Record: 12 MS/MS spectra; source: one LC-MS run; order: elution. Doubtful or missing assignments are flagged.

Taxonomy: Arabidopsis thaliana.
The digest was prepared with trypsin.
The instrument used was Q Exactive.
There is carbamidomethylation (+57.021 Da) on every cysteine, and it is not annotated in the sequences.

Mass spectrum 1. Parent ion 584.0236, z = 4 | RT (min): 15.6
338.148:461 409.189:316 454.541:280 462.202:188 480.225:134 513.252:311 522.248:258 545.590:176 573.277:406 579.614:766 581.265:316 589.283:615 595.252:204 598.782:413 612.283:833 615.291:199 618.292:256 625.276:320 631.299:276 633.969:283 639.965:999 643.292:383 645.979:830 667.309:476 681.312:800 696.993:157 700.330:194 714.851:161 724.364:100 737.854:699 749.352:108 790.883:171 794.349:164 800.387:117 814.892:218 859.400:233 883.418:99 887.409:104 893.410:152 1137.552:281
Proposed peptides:
* AEHAADAQVHGHHLPGHSTYPT - 90%
Mods: none
Chemical formula: C101H145N33O32
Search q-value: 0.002
Fragment matches: 338.148: b(3), 409.189: b(4), 454.541: b(13)^3, 462.202: b(5)-H2O, 480.225: b(5), 589.283: b(17)^3, 595.252: b(6), 618.292: b(18)^3, 643.292: internal PGHSTY, 681.312: b(13)^2, 737.854: b(14)^2, 794.349: b(8), 814.892: b(16)^2, 859.400: y(8), 883.418: b(17)^2, 893.410: b(9)

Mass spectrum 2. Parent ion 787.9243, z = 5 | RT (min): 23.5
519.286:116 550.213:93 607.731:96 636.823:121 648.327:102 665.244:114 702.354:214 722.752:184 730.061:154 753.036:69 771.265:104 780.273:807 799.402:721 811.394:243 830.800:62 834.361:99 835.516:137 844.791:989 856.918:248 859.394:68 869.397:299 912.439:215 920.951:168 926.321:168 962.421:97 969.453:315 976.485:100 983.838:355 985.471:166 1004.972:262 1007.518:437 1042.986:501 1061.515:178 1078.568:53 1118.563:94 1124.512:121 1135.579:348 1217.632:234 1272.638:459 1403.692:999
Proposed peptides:
* HGN(deam)GHDHDVEDDDDEYDEQDPEVHGAPVYESSAVR - 80%
Fragment matches: 519.286: y(5), 550.213: b(10)^2, 607.731: b(11)^2, 636.823: y(12)^2, 648.327: y(6), 665.244: b(12)^2, 722.752: b(13)^2, 771.265: b(14)-H2O^2, 780.273: b(14)^2, 799.402: y(15)^2, 811.394: y(7), 844.791: b(15)^2, 856.918: y(16)^2, 912.439: y(17)-NH3^2, 920.951: y(17)^2, 926.321: b(16)^2, 983.838: b(17)^2, 985.471: y(18)^2, 1007.518: y(9), 1042.986: y(19)^2, 1061.515: y(10)-NH3, 1078.568: y(10), 1118.563: y(11)-NH3, 1124.512: y(20)^2, 1135.579: y(11), 1272.638: y(12)

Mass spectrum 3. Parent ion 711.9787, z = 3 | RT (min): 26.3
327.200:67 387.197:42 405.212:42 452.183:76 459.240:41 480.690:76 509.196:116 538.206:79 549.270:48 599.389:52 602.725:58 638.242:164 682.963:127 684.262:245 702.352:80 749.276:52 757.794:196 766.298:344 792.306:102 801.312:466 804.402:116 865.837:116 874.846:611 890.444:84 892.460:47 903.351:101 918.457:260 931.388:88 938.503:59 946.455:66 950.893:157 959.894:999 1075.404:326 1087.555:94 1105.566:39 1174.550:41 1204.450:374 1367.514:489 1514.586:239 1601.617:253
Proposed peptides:
* SKGLFSFYEDGHQECCR(me) - 75%
* SKGLFSFYEDGHQE(me)CCR - 15%
Fragment matches for the leading candidate: 405.212: internal GLFS, 452.183: y(6)^2, 480.690: y(7)^2, 509.196: y(3), 538.206: y(8)^2, 602.725: y(9)^2, 638.242: y(4), 682.963: y(16)^3, 684.262: y(10)^2, 749.276: y(5)-NH3, 757.794: y(11)^2, 766.298: y(5), 792.306: y(12)-H2O^2, 801.312: y(12)^2, 865.837: y(13)-H2O^2, 874.846: y(13)^2, 903.351: y(6), 931.388: y(14)^2, 950.893: y(15)-H2O^2, 959.894: y(15)^2, 1075.404: y(8), 1174.550: b(10), 1204.450: y(9), 1367.514: y(10), 1514.586: y(11), 1601.617: y(12)

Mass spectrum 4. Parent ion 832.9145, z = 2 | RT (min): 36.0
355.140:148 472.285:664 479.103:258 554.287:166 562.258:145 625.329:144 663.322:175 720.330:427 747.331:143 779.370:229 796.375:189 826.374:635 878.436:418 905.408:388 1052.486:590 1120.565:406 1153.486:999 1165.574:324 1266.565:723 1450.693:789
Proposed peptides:
* GNFKDTYPDDLLAPV - 90%
Mods: none
Chemical formula: C76H113N17O25
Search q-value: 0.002
Fragment matches: 554.287: internal PDDLL, 562.258: b(5), 663.322: b(6), 826.374: b(7), 905.408: b(8)-H2O, 1153.486: b(10), 1266.565: b(11), 1450.693: b(13)

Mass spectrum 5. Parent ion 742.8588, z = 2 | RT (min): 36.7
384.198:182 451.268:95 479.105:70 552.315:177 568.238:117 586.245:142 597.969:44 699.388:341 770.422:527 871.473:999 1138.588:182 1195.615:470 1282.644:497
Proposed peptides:
* SDSGN(-nh3)GLTAFTYLR - 70%
Fragment matches: 451.268: y(3), 552.315: y(4), 699.388: y(5), 770.422: y(6), 871.473: y(7), 1138.588: y(10), 1195.615: y(11), 1282.644: y(12)

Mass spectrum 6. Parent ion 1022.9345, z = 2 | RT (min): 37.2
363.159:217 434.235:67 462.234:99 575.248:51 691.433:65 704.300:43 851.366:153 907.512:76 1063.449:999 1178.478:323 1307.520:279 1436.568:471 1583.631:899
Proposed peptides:
* TFNVFEEDPDFENNN(deam)GR - 70%
* TFNVFEEDPDFEN(deam)NNGR - 15%
* TFNVFEEDPDFENN(deam)NGR - 15%
Fragment matches for the leading candidate: 462.234: b(4), 575.248: y(5), 704.300: y(6), 851.366: y(7), 1063.449: y(9), 1178.478: y(10), 1307.520: y(11), 1436.568: y(12), 1583.631: y(13)

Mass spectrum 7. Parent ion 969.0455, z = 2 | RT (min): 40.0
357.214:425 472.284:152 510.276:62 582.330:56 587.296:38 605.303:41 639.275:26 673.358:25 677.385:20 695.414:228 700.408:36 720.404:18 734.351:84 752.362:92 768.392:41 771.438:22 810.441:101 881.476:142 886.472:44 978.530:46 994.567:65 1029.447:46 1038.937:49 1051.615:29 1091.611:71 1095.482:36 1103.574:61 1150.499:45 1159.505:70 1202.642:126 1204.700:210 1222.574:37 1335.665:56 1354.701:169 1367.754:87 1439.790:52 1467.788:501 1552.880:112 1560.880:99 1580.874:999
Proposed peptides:
* VNYPIIADPNKEIIPQL - 85%
Mods: none
Chemical formula: C90H145N21O26
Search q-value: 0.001
Fragment matches: 357.214: y(3), 582.330: internal PNKEI, 695.414: internal PNKEII, 700.408: b(6), 771.438: b(7), 886.472: b(8), 1051.615: y(9), 1354.701: b(12), 1439.790: a(13), 1467.788: b(13), 1552.880: a(14), 1560.880: y(14), 1580.874: b(14)

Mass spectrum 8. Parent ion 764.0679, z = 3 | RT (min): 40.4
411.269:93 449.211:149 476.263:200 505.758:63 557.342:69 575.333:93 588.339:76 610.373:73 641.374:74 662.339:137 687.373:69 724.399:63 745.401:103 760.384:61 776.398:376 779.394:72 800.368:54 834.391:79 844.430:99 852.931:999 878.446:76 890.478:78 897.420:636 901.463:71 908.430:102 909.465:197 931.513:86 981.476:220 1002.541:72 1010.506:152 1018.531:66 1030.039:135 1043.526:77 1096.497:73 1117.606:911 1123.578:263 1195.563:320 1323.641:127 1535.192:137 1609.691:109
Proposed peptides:
* GFGPLLPGNLKVDFGDADSLEK at M+1 - 90%
Mods: none
Chemical formula: C104H161N25O33
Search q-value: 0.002
Fragment matches: 476.263: y(4), 588.339: b(12)-H2O^2, 662.339: y(6), 834.391: y(8), 844.430: y(16)-NH3^2, 852.931: y(16)^2, 909.465: y(17)^2, 981.476: y(9), 1096.497: y(10), 1195.563: y(11), 1323.641: y(12)

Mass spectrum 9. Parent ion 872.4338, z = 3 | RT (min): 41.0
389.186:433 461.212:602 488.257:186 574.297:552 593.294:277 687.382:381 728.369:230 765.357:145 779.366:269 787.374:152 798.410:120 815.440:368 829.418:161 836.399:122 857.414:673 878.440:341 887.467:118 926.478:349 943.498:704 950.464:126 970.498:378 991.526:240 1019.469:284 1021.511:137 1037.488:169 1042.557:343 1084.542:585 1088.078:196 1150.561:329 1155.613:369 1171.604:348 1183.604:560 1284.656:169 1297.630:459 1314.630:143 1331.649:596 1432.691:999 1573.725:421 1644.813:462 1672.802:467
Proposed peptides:
* GRDTLGQEINVTCEVQQLLGNN(deam)R - 65%
* GRDTLGQEINVTCEVQQLLGN(deam)NR - 35%
Fragment matches for the leading candidate: 461.212: y(4), 574.297: y(5), 687.382: y(6), 728.369: b(7), 787.374: b(14)^2, 798.410: y(7)-NH3, 815.440: y(7), 829.418: a(8), 857.414: b(8), 926.478: y(8)-NH3, 943.498: y(8), 970.498: b(9), 1021.511: b(18)^2, 1042.557: y(9), 1084.542: b(10), 1155.613: a(11), 1171.604: y(10), 1183.604: b(11), 1284.656: b(12), 1314.630: y(11)-NH3, 1331.649: y(11), 1432.691: y(12), 1573.725: b(14), 1644.813: a(15), 1672.802: b(15)

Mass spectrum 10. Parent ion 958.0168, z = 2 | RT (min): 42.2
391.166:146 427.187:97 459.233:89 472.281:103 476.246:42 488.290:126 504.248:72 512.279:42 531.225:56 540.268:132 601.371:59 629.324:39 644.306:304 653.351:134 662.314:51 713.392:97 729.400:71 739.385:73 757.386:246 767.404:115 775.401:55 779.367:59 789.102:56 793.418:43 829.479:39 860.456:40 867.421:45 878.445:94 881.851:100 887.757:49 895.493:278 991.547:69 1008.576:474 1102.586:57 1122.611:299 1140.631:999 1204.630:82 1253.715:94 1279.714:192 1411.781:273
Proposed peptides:
* FGGELGTIPVDDLINKIN - 90%
Mods: none
Chemical formula: C86H139N21O28
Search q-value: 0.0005
Fragment matches: 391.166: b(4), 427.187: internal PVDD, 488.290: y(4), 504.248: b(5), 540.268: internal PVDDL, 601.371: y(5), 644.306: b(7)-H2O, 653.351: internal PVDDLI, 662.314: b(7), 757.386: b(8)-H2O, 775.401: b(8), 829.479: y(7), 1122.611: y(10)-H2O, 1140.631: y(10), 1253.715: y(11), 1411.781: y(13)

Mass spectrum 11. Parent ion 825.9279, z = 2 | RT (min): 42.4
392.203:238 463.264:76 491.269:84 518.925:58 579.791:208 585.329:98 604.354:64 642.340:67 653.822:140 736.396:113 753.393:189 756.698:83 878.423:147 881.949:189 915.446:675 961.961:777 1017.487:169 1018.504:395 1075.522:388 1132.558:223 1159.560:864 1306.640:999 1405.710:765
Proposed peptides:
* DKLLDGSGEPFFVLN - 90%
Mods: none
Chemical formula: C76H115N17O24
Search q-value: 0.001
Fragment matches: 491.269: internal PFFV, 585.329: b(5), 604.354: internal PFFVL, 642.340: b(6), 653.822: b(12)^2, 736.396: y(6), 915.446: b(9), 1159.560: b(11), 1306.640: b(12), 1405.710: b(13)

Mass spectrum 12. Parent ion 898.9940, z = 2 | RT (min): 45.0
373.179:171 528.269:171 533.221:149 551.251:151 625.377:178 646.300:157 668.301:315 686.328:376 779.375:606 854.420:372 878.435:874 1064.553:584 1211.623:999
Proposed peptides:
* FGQGPAQPAPLFVGNIIA - 60%
Fragment matches: 686.328: b(7), 854.420: b(9), 1064.553: b(11), 1211.623: b(12)